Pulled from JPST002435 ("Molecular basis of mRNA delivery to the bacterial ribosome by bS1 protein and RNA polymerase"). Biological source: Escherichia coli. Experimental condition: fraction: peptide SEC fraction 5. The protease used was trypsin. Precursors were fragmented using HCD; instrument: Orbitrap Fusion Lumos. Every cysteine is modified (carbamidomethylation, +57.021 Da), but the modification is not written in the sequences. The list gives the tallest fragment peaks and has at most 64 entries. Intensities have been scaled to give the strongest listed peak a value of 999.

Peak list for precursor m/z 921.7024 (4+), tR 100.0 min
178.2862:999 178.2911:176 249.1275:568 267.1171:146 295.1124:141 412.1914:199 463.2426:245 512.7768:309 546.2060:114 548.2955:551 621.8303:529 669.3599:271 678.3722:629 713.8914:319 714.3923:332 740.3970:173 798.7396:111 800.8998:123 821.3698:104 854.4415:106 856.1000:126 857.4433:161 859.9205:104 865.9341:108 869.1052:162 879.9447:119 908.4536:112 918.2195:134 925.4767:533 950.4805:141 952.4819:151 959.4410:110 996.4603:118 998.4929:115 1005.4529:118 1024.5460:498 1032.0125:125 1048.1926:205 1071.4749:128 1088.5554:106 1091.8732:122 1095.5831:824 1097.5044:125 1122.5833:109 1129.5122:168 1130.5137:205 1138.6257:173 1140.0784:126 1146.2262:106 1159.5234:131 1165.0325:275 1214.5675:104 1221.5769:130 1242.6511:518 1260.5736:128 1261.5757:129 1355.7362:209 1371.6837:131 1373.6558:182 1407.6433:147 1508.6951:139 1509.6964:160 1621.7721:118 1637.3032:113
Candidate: LGGAQEIANAVAFLASDEAAYITGETLHVNGGMYMV
ID confidence: 0.90
Modified residues: none
Theoretical neutral mass: 3682.7647 Da
Precursor mass error: +4.3 ppm
Bonds covered: 15 of 35
Protein match: 3-oxoacyl-[acyl-carrier-protein] reductase FabG (fabG, P0AEK2)
Protein's organism: Escherichia coli
Order not fixed by the main ion series: L1-I7, S16-Y21, G24-E25, T26-M33, M35-V36
Matched peaks: y2 = 249.1275 | y3 = 412.1914 | b7 = 669.3599 | b8 = 740.3970 | b9 = 854.4415 | b10-17 = 908.4536 | b10 = 925.4767 | b11 = 1024.5460 | b12 = 1095.5831 | y21^2 = 1129.5122 | y22^2 = 1165.0325 | y11 = 1221.5769 | b13 = 1242.6511 | b14 = 1355.7362 | y13 = 1407.6433 | y14 = 1508.6951 | y14 13C = 1509.6964 | y15 = 1621.7721